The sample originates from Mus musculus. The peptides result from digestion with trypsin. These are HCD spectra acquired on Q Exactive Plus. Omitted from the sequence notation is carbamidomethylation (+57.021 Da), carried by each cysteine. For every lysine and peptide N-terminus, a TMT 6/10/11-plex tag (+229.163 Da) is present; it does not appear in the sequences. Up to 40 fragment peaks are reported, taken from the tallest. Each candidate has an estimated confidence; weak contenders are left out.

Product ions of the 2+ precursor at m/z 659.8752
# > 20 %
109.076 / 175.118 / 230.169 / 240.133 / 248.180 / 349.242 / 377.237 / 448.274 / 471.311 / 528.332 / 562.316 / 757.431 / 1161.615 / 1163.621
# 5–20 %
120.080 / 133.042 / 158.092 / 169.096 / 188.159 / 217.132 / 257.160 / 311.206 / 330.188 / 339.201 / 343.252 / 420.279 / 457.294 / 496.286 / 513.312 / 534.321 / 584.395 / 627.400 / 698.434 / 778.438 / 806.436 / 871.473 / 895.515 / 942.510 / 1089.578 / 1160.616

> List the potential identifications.
#1 FANPFPAAVR (confident)

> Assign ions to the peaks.
imm. F = 120.080, y1-NH3 = 158.092, int(PA) = 169.096, y1 = 175.118, whole tag = 230.169, int(PAA) = 240.133, y5++ = 257.160, int(PAAV) = 339.201, a1 = 349.242, b1 = 377.237, a2 = 420.279, b2 = 448.274, y5-NH3 = 496.286, y5 = 513.312, a3 = 534.321, b3 = 562.316, y7 = 757.431, a5 = 778.438, b5 = 806.436, y8 = 871.473, y9 = 942.510

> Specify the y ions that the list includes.
y1, y5, y7, y8 and y9.

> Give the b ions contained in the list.
b1, b2, b3 and b5.

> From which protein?
Propionyl-CoA carboxylase beta chain, mitochondrial (Pccb, Q99MN9), residues 492 to 501.

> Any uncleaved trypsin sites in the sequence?
Zero.